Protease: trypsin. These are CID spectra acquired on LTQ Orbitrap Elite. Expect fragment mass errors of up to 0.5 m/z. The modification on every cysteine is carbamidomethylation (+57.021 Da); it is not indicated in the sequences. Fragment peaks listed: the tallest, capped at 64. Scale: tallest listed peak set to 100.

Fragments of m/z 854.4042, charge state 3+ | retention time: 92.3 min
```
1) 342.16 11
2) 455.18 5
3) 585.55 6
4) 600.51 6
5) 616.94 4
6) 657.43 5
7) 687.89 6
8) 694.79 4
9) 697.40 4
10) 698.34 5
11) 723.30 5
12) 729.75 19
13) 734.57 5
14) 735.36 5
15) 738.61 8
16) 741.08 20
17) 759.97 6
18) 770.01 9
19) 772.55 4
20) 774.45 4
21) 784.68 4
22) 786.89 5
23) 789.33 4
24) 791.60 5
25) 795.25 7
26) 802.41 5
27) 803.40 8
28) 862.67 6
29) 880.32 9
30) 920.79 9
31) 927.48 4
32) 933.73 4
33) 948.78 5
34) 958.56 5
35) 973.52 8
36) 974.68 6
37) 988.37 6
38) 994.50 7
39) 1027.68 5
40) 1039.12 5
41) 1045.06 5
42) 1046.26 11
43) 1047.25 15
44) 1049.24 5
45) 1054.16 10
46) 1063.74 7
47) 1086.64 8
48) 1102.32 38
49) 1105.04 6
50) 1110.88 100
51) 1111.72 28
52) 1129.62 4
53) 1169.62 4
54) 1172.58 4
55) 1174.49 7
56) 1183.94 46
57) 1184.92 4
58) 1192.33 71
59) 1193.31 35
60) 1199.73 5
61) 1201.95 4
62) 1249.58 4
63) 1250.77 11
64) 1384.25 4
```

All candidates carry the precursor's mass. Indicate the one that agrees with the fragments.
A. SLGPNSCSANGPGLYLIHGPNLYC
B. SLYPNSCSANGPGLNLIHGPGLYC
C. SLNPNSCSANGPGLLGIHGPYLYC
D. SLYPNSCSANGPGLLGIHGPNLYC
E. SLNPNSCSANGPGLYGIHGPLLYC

SLGPNSCSANGPGLYLIHGPNLYC, candidate A. Matches among the b and y ions: 16 for A, 10 for B, 10 for C, 11 for D and 11 for E.

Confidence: high
Peak labels:
ion	m/z
y2	342.16
y3	455.18
y6	723.30
y8	973.52
y9	1086.64
y10	1249.58
y16++	880.32
y19++	1047.25
b8	803.40
b10	988.37
b13	1199.73
b13++	600.51
b15++	738.61
b19++	948.78
b21++	1054.16
b22++	1110.88
b23++	1192.33
b7-H2O	698.34
y8 M+1	974.68